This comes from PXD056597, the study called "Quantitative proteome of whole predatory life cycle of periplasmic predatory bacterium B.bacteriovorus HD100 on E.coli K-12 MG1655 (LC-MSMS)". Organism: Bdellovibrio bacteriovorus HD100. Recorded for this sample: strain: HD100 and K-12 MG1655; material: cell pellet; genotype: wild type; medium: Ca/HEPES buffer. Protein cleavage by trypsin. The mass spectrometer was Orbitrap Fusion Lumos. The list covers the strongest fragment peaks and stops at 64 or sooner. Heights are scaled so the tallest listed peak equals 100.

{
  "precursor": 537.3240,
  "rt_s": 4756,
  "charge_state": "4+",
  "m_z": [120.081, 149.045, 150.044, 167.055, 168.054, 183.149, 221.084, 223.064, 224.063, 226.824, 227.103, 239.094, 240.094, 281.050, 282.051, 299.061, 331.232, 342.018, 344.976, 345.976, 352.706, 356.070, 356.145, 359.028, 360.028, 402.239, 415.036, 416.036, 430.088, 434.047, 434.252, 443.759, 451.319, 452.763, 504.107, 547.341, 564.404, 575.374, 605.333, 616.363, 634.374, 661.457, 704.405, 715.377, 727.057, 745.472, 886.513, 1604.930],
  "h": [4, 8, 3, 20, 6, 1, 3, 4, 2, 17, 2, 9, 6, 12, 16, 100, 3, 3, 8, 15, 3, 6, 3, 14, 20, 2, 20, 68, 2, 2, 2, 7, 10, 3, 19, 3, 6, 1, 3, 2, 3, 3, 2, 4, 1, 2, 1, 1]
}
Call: (+304.21)-YHVVTLPEELPLK(+304.21)
P(correct): 90%
Mods: a TMTpro tag on the N-terminus and a TMTpro tag on K13
Formula: C89[13C]14H166N18[15N]4O26
Monoisotopic mass: 2145.2695 Da
Precursor error: -1.2 ppm
Protein: arsenite-transporting ATPase (Bd3763, Q6MH02)
Species: Bdellovibrio bacteriovorus
Stretches of unproven order: Y1-H2, L6-L10
Matched peaks:
* 451.319 = y1+
* 443.759 = b5-H2O++
* 564.404 = y2+
* 331.232 = y3++
* 452.763 = b5++
* 661.457 = y3+
* 352.706 = b3++
* 605.333 = b2+
* 402.239 = b4++
* 704.405 = b3+
* 886.513 = b5-H2O+